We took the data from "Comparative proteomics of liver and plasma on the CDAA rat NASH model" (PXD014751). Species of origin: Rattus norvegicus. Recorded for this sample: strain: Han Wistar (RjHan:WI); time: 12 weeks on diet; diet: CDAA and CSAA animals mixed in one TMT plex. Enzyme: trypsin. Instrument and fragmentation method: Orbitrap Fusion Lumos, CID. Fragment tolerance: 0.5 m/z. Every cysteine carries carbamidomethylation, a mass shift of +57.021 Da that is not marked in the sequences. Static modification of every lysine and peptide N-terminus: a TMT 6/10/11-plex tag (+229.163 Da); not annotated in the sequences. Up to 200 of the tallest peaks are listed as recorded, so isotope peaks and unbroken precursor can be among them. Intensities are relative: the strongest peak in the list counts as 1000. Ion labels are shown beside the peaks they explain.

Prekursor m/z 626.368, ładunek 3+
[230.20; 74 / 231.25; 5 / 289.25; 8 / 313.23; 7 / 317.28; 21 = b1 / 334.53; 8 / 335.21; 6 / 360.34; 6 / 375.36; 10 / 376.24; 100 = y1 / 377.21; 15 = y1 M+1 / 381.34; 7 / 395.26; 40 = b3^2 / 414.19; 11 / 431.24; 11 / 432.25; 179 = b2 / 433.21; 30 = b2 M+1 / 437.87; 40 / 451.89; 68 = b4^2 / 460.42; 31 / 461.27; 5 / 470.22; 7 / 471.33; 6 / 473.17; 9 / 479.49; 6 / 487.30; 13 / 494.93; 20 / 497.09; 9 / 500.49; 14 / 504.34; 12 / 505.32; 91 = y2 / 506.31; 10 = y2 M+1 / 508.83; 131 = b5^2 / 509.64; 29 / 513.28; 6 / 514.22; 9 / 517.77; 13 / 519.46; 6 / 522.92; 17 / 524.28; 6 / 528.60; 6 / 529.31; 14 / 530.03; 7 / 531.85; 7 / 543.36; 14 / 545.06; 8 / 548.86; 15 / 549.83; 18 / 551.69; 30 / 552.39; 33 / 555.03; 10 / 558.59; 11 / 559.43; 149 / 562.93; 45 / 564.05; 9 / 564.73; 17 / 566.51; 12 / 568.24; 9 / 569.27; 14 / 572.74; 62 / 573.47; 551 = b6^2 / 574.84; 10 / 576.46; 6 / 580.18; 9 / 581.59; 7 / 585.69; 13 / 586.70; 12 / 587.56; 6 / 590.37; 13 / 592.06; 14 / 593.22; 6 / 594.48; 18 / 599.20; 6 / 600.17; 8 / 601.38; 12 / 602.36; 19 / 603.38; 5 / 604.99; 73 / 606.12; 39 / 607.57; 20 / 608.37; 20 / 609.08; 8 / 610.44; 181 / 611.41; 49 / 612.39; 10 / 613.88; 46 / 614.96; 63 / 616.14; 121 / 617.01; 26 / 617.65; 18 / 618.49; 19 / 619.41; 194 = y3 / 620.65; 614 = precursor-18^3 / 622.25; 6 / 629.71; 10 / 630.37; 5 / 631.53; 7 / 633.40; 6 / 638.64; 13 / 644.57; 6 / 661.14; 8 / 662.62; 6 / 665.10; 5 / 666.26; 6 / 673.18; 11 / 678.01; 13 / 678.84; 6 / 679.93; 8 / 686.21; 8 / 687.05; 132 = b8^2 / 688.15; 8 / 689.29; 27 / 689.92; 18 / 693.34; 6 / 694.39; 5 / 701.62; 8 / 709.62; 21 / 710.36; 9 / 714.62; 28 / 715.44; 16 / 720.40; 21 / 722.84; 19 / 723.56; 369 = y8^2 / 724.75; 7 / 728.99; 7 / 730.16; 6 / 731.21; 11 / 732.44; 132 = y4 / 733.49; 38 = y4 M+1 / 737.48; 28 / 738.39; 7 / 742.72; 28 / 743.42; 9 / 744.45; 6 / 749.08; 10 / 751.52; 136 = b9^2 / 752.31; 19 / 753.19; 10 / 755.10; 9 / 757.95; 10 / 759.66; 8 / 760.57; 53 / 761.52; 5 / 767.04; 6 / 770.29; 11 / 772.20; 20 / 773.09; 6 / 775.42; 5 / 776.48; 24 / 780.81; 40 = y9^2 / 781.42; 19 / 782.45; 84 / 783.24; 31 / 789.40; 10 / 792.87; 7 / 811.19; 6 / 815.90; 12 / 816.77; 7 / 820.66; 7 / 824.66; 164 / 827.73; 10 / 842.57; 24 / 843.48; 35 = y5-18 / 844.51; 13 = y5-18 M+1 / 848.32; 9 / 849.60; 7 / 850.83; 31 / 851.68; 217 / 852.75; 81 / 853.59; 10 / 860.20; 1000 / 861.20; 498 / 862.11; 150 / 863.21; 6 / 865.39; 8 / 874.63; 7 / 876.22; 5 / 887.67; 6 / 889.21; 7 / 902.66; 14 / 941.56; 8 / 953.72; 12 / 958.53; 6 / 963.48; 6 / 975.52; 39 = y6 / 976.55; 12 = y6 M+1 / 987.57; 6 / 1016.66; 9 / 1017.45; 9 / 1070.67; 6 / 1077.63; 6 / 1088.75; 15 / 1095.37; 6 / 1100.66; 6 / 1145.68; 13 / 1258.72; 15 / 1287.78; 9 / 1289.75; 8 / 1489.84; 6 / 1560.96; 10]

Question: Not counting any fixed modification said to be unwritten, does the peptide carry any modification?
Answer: No modifications to list.

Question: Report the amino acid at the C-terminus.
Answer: It is lysine (K).

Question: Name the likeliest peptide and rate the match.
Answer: SDKLNEINEK, very strong, 99%

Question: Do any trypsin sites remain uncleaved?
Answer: 1 in total, after K3.